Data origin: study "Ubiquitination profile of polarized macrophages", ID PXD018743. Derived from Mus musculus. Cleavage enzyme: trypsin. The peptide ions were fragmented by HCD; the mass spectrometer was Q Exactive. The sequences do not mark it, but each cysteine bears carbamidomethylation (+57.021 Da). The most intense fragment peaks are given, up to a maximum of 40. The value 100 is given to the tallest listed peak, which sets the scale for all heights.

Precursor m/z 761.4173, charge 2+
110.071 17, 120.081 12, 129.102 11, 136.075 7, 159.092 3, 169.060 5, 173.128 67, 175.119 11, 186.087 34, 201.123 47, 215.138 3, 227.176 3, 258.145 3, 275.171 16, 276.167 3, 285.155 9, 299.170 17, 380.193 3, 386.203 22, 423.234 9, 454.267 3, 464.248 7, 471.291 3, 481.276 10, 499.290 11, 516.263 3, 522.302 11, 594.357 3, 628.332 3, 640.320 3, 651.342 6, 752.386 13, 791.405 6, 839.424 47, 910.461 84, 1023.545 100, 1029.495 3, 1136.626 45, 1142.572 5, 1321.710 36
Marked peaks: y1 (175.12), y2 (276.17), y3 (423.23), y4 (522.30), y5 (651.34), y6 (752.39), y7 (839.42), y8 (910.46), y9 (1023.55), y10 (1136.63), y12 (1321.71), b2 (201.12), b3 (258.15), b4 (386.20), b5 (499.29), b5-H2O (481.28), b6-H2O (594.36), a2 (173.13), a5 (471.29), internal GQ (186.09), internal IL (227.18), internal VGQ (285.16), internal GQI (299.17), imm F (120.08)
Best match: TVGQILASTEVFTR - confident, 99%
Modified residues: none
Formula: C67H112N18O22
Calculated monoisotopic mass: 1520.8199 Da
Matched intensity: 86%
Bonds covered: 12 of 13
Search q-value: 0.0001
Organism: Mus musculus
Stretches of unproven order: T1-V2